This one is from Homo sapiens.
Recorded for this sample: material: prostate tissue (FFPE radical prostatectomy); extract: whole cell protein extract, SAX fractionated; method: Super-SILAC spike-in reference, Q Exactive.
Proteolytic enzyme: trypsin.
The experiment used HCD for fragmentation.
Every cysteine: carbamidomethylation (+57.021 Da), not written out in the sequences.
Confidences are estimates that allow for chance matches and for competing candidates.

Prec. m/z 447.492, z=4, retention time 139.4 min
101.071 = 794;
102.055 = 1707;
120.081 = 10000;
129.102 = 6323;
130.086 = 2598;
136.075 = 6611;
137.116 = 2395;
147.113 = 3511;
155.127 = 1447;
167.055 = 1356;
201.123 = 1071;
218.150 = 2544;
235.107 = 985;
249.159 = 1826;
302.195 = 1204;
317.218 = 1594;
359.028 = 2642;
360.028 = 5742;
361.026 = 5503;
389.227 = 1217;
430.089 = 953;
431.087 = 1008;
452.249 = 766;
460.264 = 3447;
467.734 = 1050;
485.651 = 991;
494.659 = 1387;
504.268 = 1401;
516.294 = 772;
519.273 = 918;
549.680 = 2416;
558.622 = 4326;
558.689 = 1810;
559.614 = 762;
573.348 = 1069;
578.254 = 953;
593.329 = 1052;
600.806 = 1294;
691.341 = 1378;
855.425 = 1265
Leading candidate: LYEREIKDFFEVAK (0.99)
Intensity explained: 53%; Bond coverage: 8 of 13; From protein: Exocyst complex component 1 (EXOC1, Q9NV70); Protein positions: 417-430; Residues the ladder does not order: E3-E5, I6-K7, D8-F9, F10-E11
Peak identities: {"F immonium": 120.081, "Y immonium": 136.075, "y1-H2O": 129.102, "y13+++": 558.622, "y1": 147.113, "y1-NH3": 130.086, "y2": 218.150, "a2": 249.159, "E immonium": 102.055, "y3": 317.218, "y12+++": 504.268, "b5": 691.341, "y7": 855.425, "y2-NH3": 201.123, "y5": 593.329, "YERE internal": 578.254}